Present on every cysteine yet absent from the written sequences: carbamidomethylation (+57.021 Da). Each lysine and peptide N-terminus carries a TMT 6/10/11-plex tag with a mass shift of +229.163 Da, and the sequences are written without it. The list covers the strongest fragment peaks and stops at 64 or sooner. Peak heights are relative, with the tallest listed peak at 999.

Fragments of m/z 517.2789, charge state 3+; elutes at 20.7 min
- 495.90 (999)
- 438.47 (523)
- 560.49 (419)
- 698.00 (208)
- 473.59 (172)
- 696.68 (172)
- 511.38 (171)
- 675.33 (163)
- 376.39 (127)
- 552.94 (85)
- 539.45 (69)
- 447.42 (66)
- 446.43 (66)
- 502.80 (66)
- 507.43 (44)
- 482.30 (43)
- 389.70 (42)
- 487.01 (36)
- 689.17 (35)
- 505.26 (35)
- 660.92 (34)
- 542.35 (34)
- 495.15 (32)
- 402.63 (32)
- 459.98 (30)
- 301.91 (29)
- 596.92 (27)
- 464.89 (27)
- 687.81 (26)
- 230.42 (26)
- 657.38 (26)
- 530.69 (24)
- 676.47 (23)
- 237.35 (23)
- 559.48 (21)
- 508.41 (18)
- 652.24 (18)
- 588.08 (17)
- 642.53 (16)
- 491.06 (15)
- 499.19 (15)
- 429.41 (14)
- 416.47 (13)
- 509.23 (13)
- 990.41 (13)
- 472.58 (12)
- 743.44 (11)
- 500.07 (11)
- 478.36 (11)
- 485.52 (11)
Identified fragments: 376.39 -> y_1, 473.59 -> y_2, 237.35 -> y_2++, 560.49 -> y_3, 675.33 -> y_4, 552.94 -> y_8++, 301.91 -> b_3++, 438.47 -> b_6++, 495.90 -> b_7++, 539.45 -> b_8++, 511.38 -> p-H2O+++, 676.47 -> y_4 iso1
Match: TDRGTDDSPK
ID confidence: 99%
Modifications: only the fixed ones
Calculated mass: 1548.8149 Da
Cleavages seen: 6 of 9
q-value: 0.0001

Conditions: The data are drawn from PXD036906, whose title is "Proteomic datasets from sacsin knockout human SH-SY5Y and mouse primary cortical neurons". The material is from Mus musculus. The digest was prepared with trypsin. Fragmented using CID. The fragment scans are low resolution (about ±0.5 m/z).